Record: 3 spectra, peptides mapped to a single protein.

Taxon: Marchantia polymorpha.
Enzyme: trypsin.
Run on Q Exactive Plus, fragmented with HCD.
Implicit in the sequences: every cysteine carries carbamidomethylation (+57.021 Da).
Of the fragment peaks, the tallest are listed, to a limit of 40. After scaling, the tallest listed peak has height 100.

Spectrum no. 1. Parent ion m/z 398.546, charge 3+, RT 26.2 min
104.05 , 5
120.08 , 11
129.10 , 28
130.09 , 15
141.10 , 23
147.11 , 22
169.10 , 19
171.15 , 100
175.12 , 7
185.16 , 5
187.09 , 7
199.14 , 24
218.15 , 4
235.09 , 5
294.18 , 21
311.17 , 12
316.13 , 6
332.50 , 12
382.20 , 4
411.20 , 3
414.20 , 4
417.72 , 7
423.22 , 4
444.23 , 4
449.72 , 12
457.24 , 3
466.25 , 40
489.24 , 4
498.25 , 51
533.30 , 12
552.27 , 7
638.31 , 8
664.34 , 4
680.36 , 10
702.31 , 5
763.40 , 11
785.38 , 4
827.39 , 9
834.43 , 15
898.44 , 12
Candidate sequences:
#1 VVPAM(+15.99)KEEFK 99%
Interpreted peaks: 147.11 -> y1 | 294.18 -> y2 | 423.22 -> y3 | 552.27 -> y4 | 680.36 -> y5 | 827.39 -> y6 | 414.20 -> y6^2 | 898.44 -> y7 | 449.72 -> y7^2 | 498.25 -> y8^2 | 332.50 -> y8^3 | 199.14 -> b2 | 129.10 -> y1-18 | 130.09 -> y1-17 | 763.40 -> y6-64 | 382.20 -> y6-64^2 | 834.43 -> y7-64 | 417.72 -> y7-64^2 | 466.25 -> y8-64^2 | 489.24 -> y8-18^2 | 171.15 -> a2 | 141.10 -> internal PA-28 | 169.10 -> internal PA | 316.13 -> internal PAM(+15.99) | 702.31 -> internal PAM(+15.99)KEE | 104.05 -> immonium M | 120.08 -> immonium F

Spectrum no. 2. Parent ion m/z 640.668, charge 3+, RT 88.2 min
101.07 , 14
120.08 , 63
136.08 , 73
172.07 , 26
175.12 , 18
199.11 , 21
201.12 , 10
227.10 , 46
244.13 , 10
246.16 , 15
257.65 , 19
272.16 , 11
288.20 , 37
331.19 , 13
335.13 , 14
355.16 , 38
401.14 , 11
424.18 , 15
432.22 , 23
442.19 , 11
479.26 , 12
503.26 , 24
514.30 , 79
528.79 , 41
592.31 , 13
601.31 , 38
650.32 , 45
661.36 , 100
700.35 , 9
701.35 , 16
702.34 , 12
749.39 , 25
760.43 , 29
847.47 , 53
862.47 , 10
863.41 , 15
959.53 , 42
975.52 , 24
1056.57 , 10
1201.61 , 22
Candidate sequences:
#1 GNYTLGLPEQSVFPEIR 99%
Interpreted peaks: 175.12 -> y1 | 288.20 -> y2 | 514.30 -> y4 | 257.65 -> y4^2 | 661.36 -> y5 | 331.19 -> y5^2 | 760.43 -> y6 | 847.47 -> y7 | 975.52 -> y8 | 1201.61 -> y10 | 601.31 -> y10^2 | 172.07 -> b2 | 335.13 -> b3 | 479.26 -> y8-18^2 | 592.31 -> y10-18^2 | 701.35 -> b7-18 | 702.34 -> b7-17 | 199.11 -> internal PE-28 | 227.10 -> internal PE | 355.16 -> internal PEQ | 442.19 -> internal PEQS | 101.07 -> immonium Q | 120.08 -> immonium F | 136.08 -> immonium Y
Likely co-fragmented peptide: VTEALADYPPLVFAGEAR (3+), giving 201.12 -> b2 | 246.16 -> y2 | 432.22 -> y4 | 503.26 -> y5 | 650.32 -> y6 | 700.35 -> b7 | 749.39 -> y7 | 863.41 -> b8 | 959.53 -> y9

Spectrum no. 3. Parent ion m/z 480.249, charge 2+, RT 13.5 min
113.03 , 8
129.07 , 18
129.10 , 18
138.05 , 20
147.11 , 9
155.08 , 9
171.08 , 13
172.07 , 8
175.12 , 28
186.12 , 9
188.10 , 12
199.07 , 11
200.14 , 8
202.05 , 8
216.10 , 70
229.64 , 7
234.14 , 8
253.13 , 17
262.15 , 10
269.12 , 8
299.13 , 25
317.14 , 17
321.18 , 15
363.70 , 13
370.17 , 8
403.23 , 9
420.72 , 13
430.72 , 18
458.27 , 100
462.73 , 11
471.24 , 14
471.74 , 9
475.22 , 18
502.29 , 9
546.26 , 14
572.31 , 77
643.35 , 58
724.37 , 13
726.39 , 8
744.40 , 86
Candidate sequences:
#1 TNTANPVSR 99%
Interpreted peaks: 175.12 -> y1 | 262.15 -> y2 | 458.27 -> y4 | 229.64 -> y4^2 | 572.31 -> y5 | 643.35 -> y6 | 744.40 -> y7 | 216.10 -> b2 | 317.14 -> b3 | 726.39 -> y7-18 | 363.70 -> y7-18^2 | 420.72 -> y8-18^2 | 199.07 -> b2-17 | 299.13 -> b3-18 | 370.17 -> b4-18 | 188.10 -> a2 | 471.24 -> parent-18^2 | 471.74 -> parent-17^2

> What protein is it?
Large ribosomal subunit protein uL5c (AXG93_3256s1100, A0A176VLP2).

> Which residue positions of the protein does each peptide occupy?
TNTANPVSR (79-87), VVPAMKEEFK (96-105), GNYTLGLPEQSVFPEIR (210-226).

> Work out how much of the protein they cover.
Residue count: 36 covered of 287 total (13%).